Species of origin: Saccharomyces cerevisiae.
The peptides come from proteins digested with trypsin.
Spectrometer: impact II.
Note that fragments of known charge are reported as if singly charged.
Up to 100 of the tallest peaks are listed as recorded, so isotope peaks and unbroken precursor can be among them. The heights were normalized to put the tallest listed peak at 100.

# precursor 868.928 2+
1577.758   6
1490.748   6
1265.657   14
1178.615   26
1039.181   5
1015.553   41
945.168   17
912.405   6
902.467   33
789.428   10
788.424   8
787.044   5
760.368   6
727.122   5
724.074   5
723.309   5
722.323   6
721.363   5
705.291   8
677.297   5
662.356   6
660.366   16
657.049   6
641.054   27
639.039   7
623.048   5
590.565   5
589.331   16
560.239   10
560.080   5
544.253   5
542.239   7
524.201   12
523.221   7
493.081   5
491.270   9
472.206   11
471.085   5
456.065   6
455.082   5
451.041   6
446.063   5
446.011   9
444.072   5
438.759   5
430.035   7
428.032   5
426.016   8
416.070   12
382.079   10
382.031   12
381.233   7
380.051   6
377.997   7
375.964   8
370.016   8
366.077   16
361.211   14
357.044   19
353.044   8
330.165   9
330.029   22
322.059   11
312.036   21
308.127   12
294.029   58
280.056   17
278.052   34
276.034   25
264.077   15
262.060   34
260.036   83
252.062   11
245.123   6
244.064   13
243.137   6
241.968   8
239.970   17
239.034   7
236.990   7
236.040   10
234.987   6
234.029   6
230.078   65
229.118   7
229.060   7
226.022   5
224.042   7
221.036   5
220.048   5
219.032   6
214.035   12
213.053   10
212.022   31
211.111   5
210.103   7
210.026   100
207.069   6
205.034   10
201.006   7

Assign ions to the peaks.
589.331 y5, 660.366 y6 +A, 788.424 y7 +Q, 902.467 y8 +N, 1015.553 y9 +L, 1178.615 y10 +Y, 1265.657 y11 +S, 230.078 b2 +ND, 472.206 b4 +LE, 245.123 y2-NH3, 1490.748 y13-NH3, 213.053 b2-NH3

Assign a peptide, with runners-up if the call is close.
* NDLESYLNQAVEVSR (very strong, 99%)

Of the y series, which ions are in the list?
y5, y6, y7, y8, y9, y10 and y11.